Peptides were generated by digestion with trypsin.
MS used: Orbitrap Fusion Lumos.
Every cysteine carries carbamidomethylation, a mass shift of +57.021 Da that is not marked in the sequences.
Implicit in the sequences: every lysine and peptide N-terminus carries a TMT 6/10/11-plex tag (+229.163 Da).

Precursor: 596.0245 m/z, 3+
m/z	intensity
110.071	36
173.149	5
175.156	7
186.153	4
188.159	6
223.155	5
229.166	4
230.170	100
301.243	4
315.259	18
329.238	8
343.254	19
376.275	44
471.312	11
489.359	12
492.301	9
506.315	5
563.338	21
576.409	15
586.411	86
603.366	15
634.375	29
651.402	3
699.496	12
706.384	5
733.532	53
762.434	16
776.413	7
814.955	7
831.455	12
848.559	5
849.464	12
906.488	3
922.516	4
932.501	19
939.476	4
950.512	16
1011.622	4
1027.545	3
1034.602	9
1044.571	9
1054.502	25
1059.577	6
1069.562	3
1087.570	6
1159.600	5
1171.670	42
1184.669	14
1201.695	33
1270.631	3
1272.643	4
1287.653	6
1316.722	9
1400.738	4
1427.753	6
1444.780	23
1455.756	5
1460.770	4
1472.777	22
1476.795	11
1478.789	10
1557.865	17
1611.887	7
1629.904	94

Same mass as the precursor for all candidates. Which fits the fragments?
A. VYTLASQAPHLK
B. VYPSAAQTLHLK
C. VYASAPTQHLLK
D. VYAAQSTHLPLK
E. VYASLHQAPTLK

D, sequence VYAAQSTHLPLK. Tally of matched b and y ions: 4 for A, 4 for B, 5 for C, 12 for D and 5 for E.

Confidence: secure, 99%
Peaks accounted for:
ion	m/z
imm H	110.071
whole tag	230.170
a1	301.243
b1	329.238
y1	376.275
y2	489.359
b2	492.301
b3	563.338
y3	586.411
y9-18^2	603.366
b4	634.375
y4	699.496
b5	762.434
b6-18	831.455
b6	849.464
a7	922.516
b7-18	932.501
b7	950.512
a8	1059.577
b8-18	1069.562
b8	1087.570